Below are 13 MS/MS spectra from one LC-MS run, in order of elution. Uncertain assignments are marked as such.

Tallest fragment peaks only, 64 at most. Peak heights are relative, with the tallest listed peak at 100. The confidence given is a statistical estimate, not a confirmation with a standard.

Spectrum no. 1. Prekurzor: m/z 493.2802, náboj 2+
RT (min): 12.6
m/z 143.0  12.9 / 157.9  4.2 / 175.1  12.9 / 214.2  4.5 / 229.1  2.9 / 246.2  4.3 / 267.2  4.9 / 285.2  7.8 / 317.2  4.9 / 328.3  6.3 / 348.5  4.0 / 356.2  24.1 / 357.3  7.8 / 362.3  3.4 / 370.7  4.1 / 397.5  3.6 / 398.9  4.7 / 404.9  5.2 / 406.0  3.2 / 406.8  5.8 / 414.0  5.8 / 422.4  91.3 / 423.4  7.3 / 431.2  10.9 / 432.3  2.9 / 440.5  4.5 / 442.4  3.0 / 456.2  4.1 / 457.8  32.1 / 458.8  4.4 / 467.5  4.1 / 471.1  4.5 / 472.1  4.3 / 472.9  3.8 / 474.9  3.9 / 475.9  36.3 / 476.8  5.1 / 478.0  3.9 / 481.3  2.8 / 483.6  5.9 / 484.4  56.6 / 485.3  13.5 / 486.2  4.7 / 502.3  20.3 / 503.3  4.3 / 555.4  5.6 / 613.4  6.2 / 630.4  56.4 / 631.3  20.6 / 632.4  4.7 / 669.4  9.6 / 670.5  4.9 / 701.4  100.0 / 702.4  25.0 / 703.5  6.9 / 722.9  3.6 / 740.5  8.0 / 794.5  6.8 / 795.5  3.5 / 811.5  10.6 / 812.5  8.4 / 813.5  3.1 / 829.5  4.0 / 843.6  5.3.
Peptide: AAK[Methyl]AQANAAR [fairly high, 90%]
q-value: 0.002
Observed mass: 984.546 Da
What each peak is:
175.1  y1
246.2  y2
317.2  y3
431.2  y4
502.3  y5
630.4  y6
701.4  y7
843.6  y8
422.4  y8++
457.8  y9++
143.0  b2
285.2  b3
356.2  b4
555.4  b6
669.4  b7
740.5  b8
811.5  b9
229.1  y2-NH3
613.4  y6-NH3
267.2  b3-H2O
794.5  b9-NH3
328.3  a4
484.4  precursor-H2O++
357.3  b4 isotope
432.3  y4 isotope
503.3  y5 isotope
631.3  y6 isotope
670.5  b7 isotope
702.4  y7 isotope
795.5  b9-NH3 isotope

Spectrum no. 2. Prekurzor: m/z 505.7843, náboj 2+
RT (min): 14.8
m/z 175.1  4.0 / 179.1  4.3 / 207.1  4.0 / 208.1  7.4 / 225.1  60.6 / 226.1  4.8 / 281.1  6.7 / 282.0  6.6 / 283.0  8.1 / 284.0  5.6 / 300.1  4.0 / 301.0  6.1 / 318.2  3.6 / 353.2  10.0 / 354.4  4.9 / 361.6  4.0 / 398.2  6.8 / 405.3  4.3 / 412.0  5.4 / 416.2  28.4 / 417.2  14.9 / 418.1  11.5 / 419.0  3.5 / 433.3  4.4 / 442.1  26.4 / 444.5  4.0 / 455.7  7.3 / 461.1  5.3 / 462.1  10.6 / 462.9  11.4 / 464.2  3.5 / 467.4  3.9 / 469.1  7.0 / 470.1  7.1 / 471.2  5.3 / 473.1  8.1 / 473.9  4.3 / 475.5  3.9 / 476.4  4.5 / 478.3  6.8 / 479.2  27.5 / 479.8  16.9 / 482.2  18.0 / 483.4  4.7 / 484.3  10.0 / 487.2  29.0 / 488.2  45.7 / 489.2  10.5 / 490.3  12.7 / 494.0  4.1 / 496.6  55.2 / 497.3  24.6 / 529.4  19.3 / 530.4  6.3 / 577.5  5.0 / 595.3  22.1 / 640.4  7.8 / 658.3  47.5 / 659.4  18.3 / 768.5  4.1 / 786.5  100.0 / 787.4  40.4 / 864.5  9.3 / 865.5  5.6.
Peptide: SHKEIPTAK [high, 99%]
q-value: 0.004
Observed mass: 1009.554 Da
What each peak is:
416.2  y4
529.4  y5
658.3  y6
786.5  y7
225.1  b2
353.2  b3
482.2  b4
595.3  b5
864.5  b8
398.2  y4-H2O
640.4  y6-H2O
768.5  y7-H2O
207.1  b2-H2O
464.2  b4-H2O
496.6  precursor-H2O++
483.4  b4 isotope
530.4  y5 isotope
659.4  y6 isotope
787.4  y7 isotope
865.5  b8 isotope

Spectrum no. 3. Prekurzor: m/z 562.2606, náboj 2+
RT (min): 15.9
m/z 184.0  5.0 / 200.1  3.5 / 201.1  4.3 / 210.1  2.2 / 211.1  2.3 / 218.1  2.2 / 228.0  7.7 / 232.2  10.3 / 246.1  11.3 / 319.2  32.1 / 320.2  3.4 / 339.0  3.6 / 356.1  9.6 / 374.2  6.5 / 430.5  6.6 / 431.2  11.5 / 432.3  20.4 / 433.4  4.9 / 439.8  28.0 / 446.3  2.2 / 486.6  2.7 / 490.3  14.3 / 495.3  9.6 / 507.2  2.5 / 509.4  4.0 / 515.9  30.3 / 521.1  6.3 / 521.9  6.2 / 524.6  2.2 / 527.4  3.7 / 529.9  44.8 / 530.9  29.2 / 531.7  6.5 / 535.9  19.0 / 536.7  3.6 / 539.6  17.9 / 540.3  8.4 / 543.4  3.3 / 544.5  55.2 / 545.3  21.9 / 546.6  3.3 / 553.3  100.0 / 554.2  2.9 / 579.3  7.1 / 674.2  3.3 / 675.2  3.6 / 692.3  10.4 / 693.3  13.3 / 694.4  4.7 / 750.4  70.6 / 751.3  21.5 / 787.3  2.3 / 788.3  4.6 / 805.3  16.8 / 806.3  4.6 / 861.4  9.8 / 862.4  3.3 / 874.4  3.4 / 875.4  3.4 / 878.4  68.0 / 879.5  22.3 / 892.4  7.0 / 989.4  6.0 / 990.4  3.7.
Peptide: [Carbamidomethyl]-STQGNM[Oxidation]ISGR [fairly high, 85%]
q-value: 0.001
Observed mass: 1122.507 Da
What each peak is:
232.2  y2
319.2  y3
432.3  y4
579.3  y5
693.3  y6
750.4  y7
878.4  y8
439.8  y8++
490.3  y9++
246.1  b2
374.2  b3
431.2  b4
545.3  b5
692.3  b6
805.3  b7
892.4  b8
861.4  y8-NH3
228.0  b2-H2O
356.1  b3-H2O
674.2  b6-H2O
675.2  b6-NH3
787.3  b7-H2O
788.3  b7-NH3
874.4  b8-H2O
218.1  a2
553.3  precursor-H2O++
433.4  y4 isotope
694.4  y6 isotope
751.3  y7 isotope
806.3  b7 isotope
862.4  y8-NH3 isotope
879.5  y8 isotope

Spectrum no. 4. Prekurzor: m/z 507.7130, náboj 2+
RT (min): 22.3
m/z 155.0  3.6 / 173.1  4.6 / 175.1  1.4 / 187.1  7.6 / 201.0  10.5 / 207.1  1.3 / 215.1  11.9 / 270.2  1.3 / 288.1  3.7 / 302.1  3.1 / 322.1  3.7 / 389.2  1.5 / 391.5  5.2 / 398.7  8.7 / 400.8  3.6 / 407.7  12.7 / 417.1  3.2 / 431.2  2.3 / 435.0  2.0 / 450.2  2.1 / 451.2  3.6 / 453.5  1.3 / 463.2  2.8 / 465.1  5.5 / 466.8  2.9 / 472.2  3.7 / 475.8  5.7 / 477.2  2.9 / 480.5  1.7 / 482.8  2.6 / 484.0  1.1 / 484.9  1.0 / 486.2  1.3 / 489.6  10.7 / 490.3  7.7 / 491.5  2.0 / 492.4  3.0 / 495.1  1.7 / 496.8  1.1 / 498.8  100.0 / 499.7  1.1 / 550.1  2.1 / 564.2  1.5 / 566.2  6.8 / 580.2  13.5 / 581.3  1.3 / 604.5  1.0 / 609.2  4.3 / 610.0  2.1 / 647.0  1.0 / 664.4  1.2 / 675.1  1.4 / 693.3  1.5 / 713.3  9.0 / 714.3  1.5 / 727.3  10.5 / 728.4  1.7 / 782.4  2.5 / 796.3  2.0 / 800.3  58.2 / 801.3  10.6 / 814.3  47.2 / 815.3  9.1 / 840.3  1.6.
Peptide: AESFDE[Methyl]M[Oxidation]R [medium, 65%]; AESFD[Methyl]EM[Oxidation]R [very low, 20%]
The fragments leave the site open.
Observed mass: 1013.411 Da
What each peak is, assuming the first:
322.1  y2
465.1  y3
580.2  y4
727.3  y5
814.3  y6
407.7  y6++
472.2  y7++
201.0  b2
288.1  b3
550.1  b5
398.7  y6-H2O++
417.1  b4-H2O
173.1  a2
498.8  precursor-H2O++
581.3  y4 isotope
728.4  y5 isotope
815.3  y6 isotope

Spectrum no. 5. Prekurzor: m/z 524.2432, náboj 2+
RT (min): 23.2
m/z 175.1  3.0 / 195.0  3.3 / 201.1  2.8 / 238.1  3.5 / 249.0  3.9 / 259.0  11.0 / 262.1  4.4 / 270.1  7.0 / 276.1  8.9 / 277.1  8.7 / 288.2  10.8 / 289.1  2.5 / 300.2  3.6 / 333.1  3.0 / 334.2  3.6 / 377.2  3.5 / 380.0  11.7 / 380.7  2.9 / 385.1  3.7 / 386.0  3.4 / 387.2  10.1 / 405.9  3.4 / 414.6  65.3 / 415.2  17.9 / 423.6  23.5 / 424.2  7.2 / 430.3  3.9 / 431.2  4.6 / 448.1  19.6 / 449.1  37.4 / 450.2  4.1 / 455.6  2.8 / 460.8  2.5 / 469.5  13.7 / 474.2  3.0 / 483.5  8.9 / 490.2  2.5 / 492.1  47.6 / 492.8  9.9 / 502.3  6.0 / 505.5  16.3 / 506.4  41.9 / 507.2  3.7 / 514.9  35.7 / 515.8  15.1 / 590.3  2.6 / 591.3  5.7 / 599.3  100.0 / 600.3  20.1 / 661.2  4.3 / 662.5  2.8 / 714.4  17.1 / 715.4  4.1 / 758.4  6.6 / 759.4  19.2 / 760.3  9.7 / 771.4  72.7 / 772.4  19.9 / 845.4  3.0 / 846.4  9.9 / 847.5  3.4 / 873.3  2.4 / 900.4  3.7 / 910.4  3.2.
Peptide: M[Oxidation]Q[Deamidated]GDPDVLR [high, 98%]
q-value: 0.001
Observed mass: 1046.472 Da
What each peak is:
175.1  y1
288.2  y2
387.2  y3
502.3  y4
599.3  y5
300.2  y5++
714.4  y6
771.4  y7
900.4  y8
277.1  b2
334.2  b3
449.1  b4
661.2  b6
873.3  b8
270.1  y2-H2O
259.0  b2-H2O
431.2  b4-H2O
249.0  a2
845.4  a8
514.9  precursor-H2O++
450.2  b4 isotope
600.3  y5 isotope
715.4  y6 isotope
772.4  y7 isotope

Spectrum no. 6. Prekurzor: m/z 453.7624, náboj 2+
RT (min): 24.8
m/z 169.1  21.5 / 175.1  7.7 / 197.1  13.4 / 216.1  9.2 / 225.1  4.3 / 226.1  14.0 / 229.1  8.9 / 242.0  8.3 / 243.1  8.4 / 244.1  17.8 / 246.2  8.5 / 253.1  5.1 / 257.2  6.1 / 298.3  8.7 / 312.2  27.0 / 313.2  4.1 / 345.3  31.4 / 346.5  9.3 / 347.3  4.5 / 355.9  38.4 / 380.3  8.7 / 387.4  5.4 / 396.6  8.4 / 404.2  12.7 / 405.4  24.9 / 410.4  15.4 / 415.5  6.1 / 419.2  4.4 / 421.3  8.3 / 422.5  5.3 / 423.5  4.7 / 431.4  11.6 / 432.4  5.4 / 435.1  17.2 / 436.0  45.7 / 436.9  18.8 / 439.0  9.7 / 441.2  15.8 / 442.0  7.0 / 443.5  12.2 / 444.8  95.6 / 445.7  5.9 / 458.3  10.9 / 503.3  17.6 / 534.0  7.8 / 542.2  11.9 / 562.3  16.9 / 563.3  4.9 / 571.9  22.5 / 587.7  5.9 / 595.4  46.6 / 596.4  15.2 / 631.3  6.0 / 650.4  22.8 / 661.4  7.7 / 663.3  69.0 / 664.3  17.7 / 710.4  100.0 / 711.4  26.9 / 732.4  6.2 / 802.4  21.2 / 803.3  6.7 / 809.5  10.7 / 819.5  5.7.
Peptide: PVDHIVAR [high, 99%]
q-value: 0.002
Observed mass: 905.510 Da
What each peak is:
175.1  y1
246.2  y2
345.3  y3
458.3  y4
595.4  y5
298.3  y5++
710.4  y6
355.9  y6++
809.5  y7
405.4  y7++
197.1  b2
312.2  b3
562.3  b5
661.4  b6
732.4  b7
229.1  y2-NH3
169.1  a2
444.8  precursor-H2O++
563.3  b5 isotope
596.4  y5 isotope
711.4  y6 isotope

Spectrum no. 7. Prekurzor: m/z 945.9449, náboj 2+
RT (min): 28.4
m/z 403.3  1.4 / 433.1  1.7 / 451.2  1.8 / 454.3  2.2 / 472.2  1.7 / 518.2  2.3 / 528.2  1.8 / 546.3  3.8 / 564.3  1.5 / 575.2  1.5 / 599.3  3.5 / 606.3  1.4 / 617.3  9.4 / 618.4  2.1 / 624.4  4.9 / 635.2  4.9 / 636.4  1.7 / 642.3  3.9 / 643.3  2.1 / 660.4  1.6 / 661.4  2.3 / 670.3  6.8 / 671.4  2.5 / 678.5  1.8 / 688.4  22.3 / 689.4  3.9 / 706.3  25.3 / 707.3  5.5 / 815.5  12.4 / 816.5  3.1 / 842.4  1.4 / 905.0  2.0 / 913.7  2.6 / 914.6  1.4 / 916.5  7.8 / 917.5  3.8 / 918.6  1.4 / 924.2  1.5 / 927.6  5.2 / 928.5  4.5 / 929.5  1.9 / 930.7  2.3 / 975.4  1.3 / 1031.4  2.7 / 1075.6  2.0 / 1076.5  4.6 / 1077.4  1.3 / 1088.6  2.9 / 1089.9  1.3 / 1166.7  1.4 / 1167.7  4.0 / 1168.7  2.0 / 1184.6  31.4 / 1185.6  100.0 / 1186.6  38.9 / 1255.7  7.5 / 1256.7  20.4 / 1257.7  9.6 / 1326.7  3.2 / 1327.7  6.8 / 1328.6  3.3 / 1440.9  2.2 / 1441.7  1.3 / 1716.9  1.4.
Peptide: SM[Oxidation]SELAAPGN[Deamidated]TPSLDEVR [high, 99%]
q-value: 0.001
Observed mass: 1889.875 Da
What each peak is:
403.3  y3
518.2  y4
815.5  y7
916.5  y8
1031.4  y9
1088.6  y10
1185.6  y11
1256.7  y12
1327.7  y13
1440.9  y14
451.2  b4
564.3  b5
635.2  b6
706.3  b7
975.4  b10
1076.5  b11
1167.7  y11-H2O
433.1  b4-H2O
546.3  b5-H2O
617.3  b6-H2O
688.4  b7-H2O
842.4  b9-H2O
618.4  b6-H2O isotope
636.4  b6 isotope
689.4  b7-H2O isotope
707.3  b7 isotope
816.5  y7 isotope
917.5  y8 isotope
1077.4  b11 isotope
1186.6  y11 isotope
1257.7  y12 isotope
1328.6  y13 isotope
1441.7  y14 isotope

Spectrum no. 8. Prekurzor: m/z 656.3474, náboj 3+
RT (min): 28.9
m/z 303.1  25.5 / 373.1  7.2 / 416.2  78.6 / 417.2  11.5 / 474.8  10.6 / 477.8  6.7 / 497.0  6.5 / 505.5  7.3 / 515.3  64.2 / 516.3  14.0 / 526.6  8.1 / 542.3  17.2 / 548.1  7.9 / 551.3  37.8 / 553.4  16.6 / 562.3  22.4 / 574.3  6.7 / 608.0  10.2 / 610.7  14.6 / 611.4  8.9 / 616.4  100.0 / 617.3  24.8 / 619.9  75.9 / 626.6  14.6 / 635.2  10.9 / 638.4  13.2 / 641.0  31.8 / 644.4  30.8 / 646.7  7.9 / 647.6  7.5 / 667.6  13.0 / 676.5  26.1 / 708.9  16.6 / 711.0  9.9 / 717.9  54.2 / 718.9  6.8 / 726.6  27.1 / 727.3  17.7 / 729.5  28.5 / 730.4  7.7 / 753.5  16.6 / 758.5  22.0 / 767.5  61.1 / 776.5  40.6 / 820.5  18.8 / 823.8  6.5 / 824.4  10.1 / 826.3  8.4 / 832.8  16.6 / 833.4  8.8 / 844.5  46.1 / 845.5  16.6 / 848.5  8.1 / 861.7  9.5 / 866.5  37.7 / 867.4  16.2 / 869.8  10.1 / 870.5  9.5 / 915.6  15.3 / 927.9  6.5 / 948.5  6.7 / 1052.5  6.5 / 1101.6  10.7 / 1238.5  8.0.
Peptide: IDGTHQTLQ[Deamidated]GADLTVIGAR [fairly high, 95%]
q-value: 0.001
Observed mass: 1966.020 Da
What each peak is:
303.1  y3
416.2  y4
515.3  y5
616.4  y6
729.5  y7
844.5  y8
915.6  y9
1101.6  y11
551.3  y11++
608.0  y12++
927.9  y18++
753.5  b7
866.5  b8
1052.5  b10
526.6  b10++
562.3  b11++
1238.5  b12
619.9  b12++
676.5  b13++
727.3  b14++
776.5  b15++
861.7  b17++
477.8  y10-H2O++
542.3  y11-H2O++
635.2  b6-NH3
848.5  b8-H2O
553.4  b11-H2O++
717.9  b14-H2O++
767.5  b15-H2O++
824.4  b16-NH3++ or b16-H2O++
417.2  y4 isotope
516.3  y5 isotope
617.3  y6 isotope
730.4  y7 isotope
845.5  y8 isotope
867.4  b8 isotope

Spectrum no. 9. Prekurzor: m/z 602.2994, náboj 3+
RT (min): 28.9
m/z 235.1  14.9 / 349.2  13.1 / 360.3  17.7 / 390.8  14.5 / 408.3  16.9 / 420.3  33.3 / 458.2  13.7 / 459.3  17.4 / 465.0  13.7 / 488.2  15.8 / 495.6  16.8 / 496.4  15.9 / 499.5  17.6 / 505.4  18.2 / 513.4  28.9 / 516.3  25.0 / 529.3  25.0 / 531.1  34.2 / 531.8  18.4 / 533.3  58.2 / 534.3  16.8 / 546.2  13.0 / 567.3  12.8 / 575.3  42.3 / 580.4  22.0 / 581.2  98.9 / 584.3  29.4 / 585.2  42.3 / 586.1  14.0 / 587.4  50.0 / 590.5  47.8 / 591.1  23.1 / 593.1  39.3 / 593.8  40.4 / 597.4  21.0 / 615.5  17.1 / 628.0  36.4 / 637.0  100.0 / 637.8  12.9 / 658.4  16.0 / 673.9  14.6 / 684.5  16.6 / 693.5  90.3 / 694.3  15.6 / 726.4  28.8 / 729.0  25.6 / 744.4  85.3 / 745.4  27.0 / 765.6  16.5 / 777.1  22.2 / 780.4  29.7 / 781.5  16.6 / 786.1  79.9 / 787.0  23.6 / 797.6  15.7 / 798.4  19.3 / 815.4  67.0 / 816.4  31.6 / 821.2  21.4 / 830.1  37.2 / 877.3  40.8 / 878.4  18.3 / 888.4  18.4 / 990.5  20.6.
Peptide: YANAIGSAELAES[Dehydrated]SVQGR [medium, 70%]; YANAIGSAELAESS[Dehydrated]VQGR [very low, 10%]; YANAIGSAELAE[Dehydrated]SSVQGR [very low, 10%]
The fragments leave the site open.
Observed mass: 1803.876 Da
What each peak is, assuming the first:
360.3  y3
459.3  y4
546.2  y5
615.5  y6
744.4  y7
815.4  y8
408.3  y8++
465.0  y9++
637.0  y13++
693.5  y14++
729.0  y15++
786.1  y16++
235.1  b2
349.2  b3
420.3  b4
533.3  b5
590.5  b6
877.3  b9
990.5  b10
531.1  b11++
673.9  b14++
597.4  y6-H2O
726.4  y7-H2O
798.4  y8-NH3
516.3  b5-NH3
529.3  y10++ or y5-NH3
534.3  b5 isotope
745.4  y7 isotope
816.4  y8 isotope
878.4  b9 isotope

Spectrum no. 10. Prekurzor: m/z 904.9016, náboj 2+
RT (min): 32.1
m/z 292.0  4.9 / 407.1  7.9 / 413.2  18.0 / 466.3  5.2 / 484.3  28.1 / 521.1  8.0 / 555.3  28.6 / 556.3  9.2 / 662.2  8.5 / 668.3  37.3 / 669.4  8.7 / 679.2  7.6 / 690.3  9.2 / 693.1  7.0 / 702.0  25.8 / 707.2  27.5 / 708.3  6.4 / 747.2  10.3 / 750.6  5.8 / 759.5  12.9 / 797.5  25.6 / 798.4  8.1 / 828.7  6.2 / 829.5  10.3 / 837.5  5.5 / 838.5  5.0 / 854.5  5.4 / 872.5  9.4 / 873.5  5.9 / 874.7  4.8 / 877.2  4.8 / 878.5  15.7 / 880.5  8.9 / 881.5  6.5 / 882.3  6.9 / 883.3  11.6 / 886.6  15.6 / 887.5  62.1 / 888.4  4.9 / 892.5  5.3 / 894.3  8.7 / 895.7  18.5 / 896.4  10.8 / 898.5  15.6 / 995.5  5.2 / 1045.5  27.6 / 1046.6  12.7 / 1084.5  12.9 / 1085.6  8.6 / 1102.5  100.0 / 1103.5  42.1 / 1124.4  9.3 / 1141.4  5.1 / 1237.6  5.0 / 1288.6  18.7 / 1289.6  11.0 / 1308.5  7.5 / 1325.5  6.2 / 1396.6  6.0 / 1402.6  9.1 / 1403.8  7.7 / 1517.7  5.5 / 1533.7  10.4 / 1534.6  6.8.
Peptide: M[Dioxidation]QDNWGFTELAAHTR [fairly high, 85%]
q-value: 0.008
Observed mass: 1807.789 Da
What each peak is:
413.2  y3
484.3  y4
555.3  y5
668.3  y6
797.5  y7
898.5  y8
1045.5  y9
1102.5  y10
1288.6  y11
1402.6  y12
702.0  y12++
1517.7  y13
759.5  y13++
292.0  b2
407.1  b3
521.1  b4
707.2  b5
1141.4  b9
1325.5  b11
1396.6  b12
1533.7  b13
466.3  y4-H2O
880.5  y8-H2O
1084.5  y10-H2O
690.3  b5-NH3
747.2  b6-NH3
894.3  b7-NH3
995.5  b8-NH3
1124.4  b9-NH3
1237.6  b10-NH3
1308.5  b11-NH3
679.2  a5
883.3  a7
895.7  precursor-H2O++
556.3  y5 isotope
669.4  y6 isotope
708.3  b5 isotope
798.4  y7 isotope
1046.6  y9 isotope
1085.6  y10-H2O isotope
1103.5  y10 isotope
1289.6  y11 isotope
1403.8  y12 isotope
1534.6  b13 isotope

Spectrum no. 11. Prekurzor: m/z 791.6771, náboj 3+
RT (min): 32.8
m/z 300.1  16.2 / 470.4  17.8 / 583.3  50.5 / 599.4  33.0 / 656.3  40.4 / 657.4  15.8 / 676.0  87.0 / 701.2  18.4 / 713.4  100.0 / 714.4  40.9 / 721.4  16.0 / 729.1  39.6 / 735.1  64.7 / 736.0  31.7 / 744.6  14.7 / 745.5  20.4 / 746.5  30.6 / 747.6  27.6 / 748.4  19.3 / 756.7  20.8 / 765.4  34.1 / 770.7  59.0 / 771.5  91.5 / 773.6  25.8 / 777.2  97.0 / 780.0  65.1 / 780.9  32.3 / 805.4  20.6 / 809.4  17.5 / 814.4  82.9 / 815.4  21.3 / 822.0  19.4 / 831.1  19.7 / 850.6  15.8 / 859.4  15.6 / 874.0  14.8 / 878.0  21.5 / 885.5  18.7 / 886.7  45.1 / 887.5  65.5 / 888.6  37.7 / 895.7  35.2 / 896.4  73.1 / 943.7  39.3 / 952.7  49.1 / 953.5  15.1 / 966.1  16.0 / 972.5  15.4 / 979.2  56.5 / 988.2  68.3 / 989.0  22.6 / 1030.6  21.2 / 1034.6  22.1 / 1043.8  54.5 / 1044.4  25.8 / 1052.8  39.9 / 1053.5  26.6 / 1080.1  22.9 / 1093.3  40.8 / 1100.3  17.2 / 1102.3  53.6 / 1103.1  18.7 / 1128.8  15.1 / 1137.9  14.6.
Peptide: VAVEALYDAADDDSATGGPDLVR and an iron(III) ion in place of three protons (+52.911 Da), position not fixed by the fragments [fairly high, 90%]
Observed mass: 2372.009 Da
What each peak is:
599.4  y5
656.3  y6
713.4  y7
885.5  y9
972.5  y10
721.4  y14++
756.7  y15++
895.7  y17++
952.7  y18++
988.2  y19++
1052.8  y20++
1102.3  y21++
1137.9  y22++
470.4  b5
583.3  b6
746.5  b7
701.2  b13++
744.6  b14++
831.1  b16++
859.4  b17++
1100.3  b22++
805.4  y16-H2O++
771.5  b15-H2O++
822.0  b16-H2O++
850.6  b17-H2O++
814.4  y8 or y16++
657.4  y6 isotope
714.4  y7 isotope

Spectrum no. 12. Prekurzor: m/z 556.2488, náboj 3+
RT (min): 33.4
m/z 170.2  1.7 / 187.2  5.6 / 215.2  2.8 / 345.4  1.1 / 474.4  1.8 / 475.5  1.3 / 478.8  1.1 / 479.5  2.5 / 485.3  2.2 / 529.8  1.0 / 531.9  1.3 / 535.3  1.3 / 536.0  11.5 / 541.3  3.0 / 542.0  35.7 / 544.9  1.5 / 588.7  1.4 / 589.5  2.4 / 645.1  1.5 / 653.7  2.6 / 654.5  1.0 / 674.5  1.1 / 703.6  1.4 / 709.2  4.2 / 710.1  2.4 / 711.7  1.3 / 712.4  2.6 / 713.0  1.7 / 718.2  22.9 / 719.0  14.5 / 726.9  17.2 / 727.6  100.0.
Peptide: unidentified
Observed mass: 1665.725 Da

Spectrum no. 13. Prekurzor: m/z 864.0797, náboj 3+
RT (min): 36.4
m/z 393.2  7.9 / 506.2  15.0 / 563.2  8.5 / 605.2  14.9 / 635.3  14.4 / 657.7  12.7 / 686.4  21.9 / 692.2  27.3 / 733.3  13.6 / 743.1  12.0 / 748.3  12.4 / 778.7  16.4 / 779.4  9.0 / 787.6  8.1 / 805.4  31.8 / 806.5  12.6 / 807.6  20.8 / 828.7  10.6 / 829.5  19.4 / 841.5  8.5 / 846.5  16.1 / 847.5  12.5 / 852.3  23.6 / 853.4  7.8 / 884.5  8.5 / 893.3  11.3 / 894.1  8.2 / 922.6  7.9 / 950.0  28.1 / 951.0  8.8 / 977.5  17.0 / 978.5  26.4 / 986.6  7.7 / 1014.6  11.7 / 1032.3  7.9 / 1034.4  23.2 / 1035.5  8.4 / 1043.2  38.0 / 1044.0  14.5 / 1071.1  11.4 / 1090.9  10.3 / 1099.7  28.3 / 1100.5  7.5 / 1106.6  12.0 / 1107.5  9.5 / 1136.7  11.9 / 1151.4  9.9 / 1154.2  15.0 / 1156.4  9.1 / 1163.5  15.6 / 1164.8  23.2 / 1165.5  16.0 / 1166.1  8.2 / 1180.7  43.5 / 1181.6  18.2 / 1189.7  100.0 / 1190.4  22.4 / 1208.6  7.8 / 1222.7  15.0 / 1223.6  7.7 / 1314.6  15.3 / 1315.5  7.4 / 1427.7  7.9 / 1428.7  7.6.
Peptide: IVADEEEHIDYLETQLE[Carbamidomethyl]LMDK [very low, 30%]; IVADEEEHIDYLETQLELMD[Carbamidomethyl]K [very low, 15%]; IVADEEEH[Carbamidomethyl]IDYLETQLELMDK [very low, 10%]
The fragments leave the site open.
Observed mass: 2589.217 Da
What each peak is, assuming the first:
393.2  y3
506.2  y4
692.2  y5
805.4  y6
1034.4  y8
1163.5  y9
1032.3  y16++
1154.2  y18++
1189.7  y19++
1151.4  b10
1314.6  b11
657.7  b11++
1427.7  b12
778.7  b13++
829.5  b14++
893.3  b15++
950.0  b16++
1043.2  b17++
1099.7  b18++
1165.5  b19++
1222.7  b20++
1180.7  y19-H2O++
884.5  b15-H2O++
806.5  y6 isotope
1035.5  y8 isotope
1315.5  b11 isotope
1428.7  b12 isotope

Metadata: Sample organism: Mycobacterium tuberculosis variant bovis BCG. Sample details: strain: BCG; material: membrane vesicles; extract: SDS-PAGE in-gel tryptic digest. Proteolysis was carried out with trypsin. Mass spectrometer used: LTQ Orbitrap Velos Pro. Expect fragment mass errors of up to 0.5 m/z.